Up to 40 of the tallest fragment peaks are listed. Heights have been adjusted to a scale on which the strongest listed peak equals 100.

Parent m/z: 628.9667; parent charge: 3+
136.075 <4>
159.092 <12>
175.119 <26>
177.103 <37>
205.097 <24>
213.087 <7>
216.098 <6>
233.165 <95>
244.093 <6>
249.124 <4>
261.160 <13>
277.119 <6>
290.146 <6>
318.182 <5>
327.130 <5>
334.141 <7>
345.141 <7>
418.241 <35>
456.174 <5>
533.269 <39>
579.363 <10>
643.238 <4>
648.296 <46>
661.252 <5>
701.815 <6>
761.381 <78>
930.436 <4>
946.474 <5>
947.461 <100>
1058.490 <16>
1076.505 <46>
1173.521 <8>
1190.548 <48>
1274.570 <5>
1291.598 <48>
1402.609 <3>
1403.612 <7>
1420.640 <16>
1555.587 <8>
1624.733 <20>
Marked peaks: 175.119 = y1 +R, 290.146 = y2 +D, 418.241 = y3 +K, 533.269 = y4 +D, 648.296 = y5 +N[Deamidated], 761.381 = y6 +L, 947.461 = y7 +W, 1076.505 = y8 +E, 1190.548 = y9 +N, 1291.598 = y10 +T, 1420.640 = y11 +E, 1624.733 = y13 +GF, 261.160 = b2 +FI, 318.182 = b3 +G, 930.436 = y7-NH3, 1058.490 = y8-H2O, 1173.521 = y9-NH3, 1274.570 = y10-NH3, 1403.612 = y11-NH3, 701.815 = y11-H2O 2+, 233.165 = a2, 177.103 = int(GF-CO), 205.097 = int(GF), 216.098 = int(TN), 244.093 = int(NE), 249.124 = int(FE-CO), 277.119 = int(FE), 327.130 = int(ETN-H2O), 334.141 = int(GFE), 345.141 = int(ETN), 159.092 = W immonium
What it could be:
1. FIGFETNEWLN[Deamidated]DKDR - 0.99
Mods: deamidation on N11 | Calculated mass: 1883.8690 Da | Error: +4.9 ppm | Explained intensity: 94% | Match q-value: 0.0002 | From protein: CoA-transferase subunit beta (gctB, A0A0B7GUQ3) | Protein positions: 87-101 | Stretches of unproven order: F1-I2

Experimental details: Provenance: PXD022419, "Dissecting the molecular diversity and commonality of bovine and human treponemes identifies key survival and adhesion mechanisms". Sample details: organism: Treponema phagedenis; material: cell pellet. Digestion protease: trypsin. Spectra were acquired on Q Exactive.